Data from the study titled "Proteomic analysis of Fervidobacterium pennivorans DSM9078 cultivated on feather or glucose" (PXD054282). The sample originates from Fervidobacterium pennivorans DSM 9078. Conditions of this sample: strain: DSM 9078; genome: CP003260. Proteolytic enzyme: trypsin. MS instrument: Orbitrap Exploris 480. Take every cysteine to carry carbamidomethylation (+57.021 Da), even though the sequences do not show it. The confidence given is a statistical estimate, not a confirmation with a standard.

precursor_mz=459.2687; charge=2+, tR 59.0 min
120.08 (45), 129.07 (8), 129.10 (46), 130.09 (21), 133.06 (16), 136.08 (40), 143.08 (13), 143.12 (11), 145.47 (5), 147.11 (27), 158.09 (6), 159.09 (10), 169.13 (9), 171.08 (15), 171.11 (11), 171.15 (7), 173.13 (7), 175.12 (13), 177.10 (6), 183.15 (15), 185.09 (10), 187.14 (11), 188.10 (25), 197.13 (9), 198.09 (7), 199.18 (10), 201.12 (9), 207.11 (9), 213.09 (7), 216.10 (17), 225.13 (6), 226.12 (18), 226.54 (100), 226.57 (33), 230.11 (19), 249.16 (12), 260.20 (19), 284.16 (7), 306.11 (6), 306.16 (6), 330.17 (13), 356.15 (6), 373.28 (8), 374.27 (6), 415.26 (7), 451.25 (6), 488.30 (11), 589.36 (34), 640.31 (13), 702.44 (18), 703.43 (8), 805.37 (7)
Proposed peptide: NTLTDIIK
Probability correct: 0.99
Molecular formula: C40H72N10O14; Monoisotopic mass: 916.5229 Da; Mass error: -0.1 ppm; Explained intensity: 31%; Precursor neutral mass: 916.523 Da
Fragment annotation: 147.11: y1 +K | 260.20: y2 +I | 373.28: y3 +I | 488.30: y4 +D | 589.36: y5 +T | 702.44: y6 +L | 216.10: b2 +NT | 129.10: y1-H2O | 130.09: y1-NH3 | 198.09: b2-H2O | 188.10: a2 | 330.17: int LTD